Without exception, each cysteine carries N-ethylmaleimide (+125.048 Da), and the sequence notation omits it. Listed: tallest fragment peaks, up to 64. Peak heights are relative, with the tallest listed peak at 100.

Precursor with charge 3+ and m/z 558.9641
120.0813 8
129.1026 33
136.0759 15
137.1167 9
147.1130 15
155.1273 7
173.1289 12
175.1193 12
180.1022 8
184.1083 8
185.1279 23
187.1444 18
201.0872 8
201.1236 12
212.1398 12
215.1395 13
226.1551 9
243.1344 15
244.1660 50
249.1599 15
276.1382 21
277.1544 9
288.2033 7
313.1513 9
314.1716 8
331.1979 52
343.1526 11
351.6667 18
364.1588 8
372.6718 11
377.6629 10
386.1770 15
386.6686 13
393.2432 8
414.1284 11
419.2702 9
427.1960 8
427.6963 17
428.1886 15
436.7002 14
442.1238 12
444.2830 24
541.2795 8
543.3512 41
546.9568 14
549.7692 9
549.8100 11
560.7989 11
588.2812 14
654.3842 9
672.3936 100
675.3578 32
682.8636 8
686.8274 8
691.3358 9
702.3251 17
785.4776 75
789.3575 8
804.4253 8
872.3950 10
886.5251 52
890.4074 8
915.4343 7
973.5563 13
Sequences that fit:
1) M[+15.9949]KPTNNSTLEVISPK (near certain)
Formula: C71H123N19O25S; Precursor mass error: +2.8 ppm; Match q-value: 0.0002; Source protein: Inositol-3-phosphate synthase (Inos, O97477); Residues: 1-15; Species: Drosophila melanogaster; Observed mass: 1673.870 Da
Annotation:
120.0813 8 ?
129.1026 33 y1-H2O
136.0759 15 ?
137.1167 9 ?
147.1130 15 y1
155.1273 7 ?
173.1289 12 int(IS-CO)
175.1193 12 ?
180.1022 8 ?
184.1083 8 ?
185.1279 23 ?
187.1444 18 int(TL-CO)
201.0872 8 ?
201.1236 12 int(IS)
212.1398 12 b2-CH4SO
215.1395 13 int(TL)
226.1551 9 y2-H2O
243.1344 15 int(LE)
244.1660 50 y2
249.1599 15 ?
276.1382 21 b2
277.1544 9 ?
288.2033 7 ?
313.1513 9 int(PTN)
314.1716 8 y3-NH3
331.1979 52 y3
343.1526 11 b6-NH3 2+
351.6667 18 b6 2+
364.1588 8 ?
372.6718 11 ?
377.6629 10 ?
386.1770 15 b7-H2O 2+
386.6686 13 b7-NH3 2+
393.2432 8 y7 2+
414.1284 11 ?
419.2702 9 ?
427.1960 8 int(PTNN)
427.6963 17 ?
428.1886 15 ?
436.7002 14 b8-H2O 2+
442.1238 12 ?
444.2830 24 y4
541.2795 8 ?
543.3512 41 y5
546.9568 14 ?
549.7692 9 ?
549.8100 11 ?
560.7989 11 ?
588.2812 14 b5
654.3842 9 y6-H2O
672.3936 100 y6
675.3578 32 ?
682.8636 8 ?
686.8274 8 ?
691.3358 9 ?
702.3251 17 b6
785.4776 75 y7
789.3575 8 b7
804.4253 8 ?
872.3950 10 b8-H2O
886.5251 52 y8
890.4074 8 b8
915.4343 7 ?
973.5563 13 y9

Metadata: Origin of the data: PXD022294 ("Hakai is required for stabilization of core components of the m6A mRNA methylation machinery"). Taxonomy: Drosophila melanogaster. Sample details: strain: S2R+; material: cells; silac mix: Hakai knockdown (heavy) vs lacZ control knockdown (light), forward. Digestion was done with trypsin. Fragment spectra were generated by HCD and measured on Q Exactive Plus.